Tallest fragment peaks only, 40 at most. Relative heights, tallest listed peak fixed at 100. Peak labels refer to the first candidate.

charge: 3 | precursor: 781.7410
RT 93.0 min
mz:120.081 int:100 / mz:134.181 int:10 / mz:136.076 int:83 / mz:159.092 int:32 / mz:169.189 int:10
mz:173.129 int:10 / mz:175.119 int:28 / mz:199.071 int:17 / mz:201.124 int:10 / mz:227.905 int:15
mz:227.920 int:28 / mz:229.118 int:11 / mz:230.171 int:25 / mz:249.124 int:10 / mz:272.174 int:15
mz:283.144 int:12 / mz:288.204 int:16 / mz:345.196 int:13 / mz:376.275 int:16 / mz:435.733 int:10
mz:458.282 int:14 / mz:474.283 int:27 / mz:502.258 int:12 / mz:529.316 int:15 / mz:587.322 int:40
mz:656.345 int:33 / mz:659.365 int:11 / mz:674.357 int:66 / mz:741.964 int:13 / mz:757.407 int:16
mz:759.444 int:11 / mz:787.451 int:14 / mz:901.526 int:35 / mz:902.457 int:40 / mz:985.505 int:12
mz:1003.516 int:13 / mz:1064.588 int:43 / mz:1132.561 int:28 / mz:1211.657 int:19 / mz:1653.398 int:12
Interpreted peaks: y1 at 175.12, y2 at 288.20, y3 at 474.28, y7 at 901.53, y8 at 1064.59, y9 at 1211.66, b1 at 345.20, b2 at 458.28, b3 at 587.32, b4 at 674.36, b7 at 1003.52, b8 at 1132.56, b4-H2O at 656.35, b7-H2O at 985.51, internal SI-CO at 173.13, internal SI at 201.12, internal ID at 229.12, immonium F at 120.08, immonium Y at 136.08, immonium W at 159.09, whole tag at 230.17
Peptide call: (tmt)-DLESIDTEFYNSLIWIR
Match confidence: 0.99
Mods: a TMT 6/10/11-plex tag on the N-terminus
Formula: C105[13C]4H164N23[15N]O33
Error: +0.6 ppm
Intensity explained: 70%
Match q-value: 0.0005
Protein match: NEDD4-like E3 ubiquitin-protein ligase WWP1 (WWP1, Q9H0M0)
Order not shown by the fragments: I5-T7, N11-I14

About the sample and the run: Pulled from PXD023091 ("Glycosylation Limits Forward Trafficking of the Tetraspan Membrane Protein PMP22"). Source organism: Homo sapiens. The study asks how N-glycosylation and ER quality control factors limit plasma membrane trafficking of PMP22 and its Charcot-Marie-Tooth disease variants. Myc-tagged wild type, glycosylation-deficient N41Q and unstable L16P PMP22 were expressed in HEK293 cells and co-immunoprecipitated with anti-myc beads; interacting proteins were quantified by TMT 6-plex against mock (untagged) controls. Conditions of this sample: strain: HEK293; material: cell lysate; treatment: anti-myc co-immunoprecipitation (PMP22 bait); extract: anti-myc immunoprecipitate; method: TMT 6-plex, MudPIT LC-MS/MS. Enzyme used for proteolysis: trypsin. Fragmentation by HCD.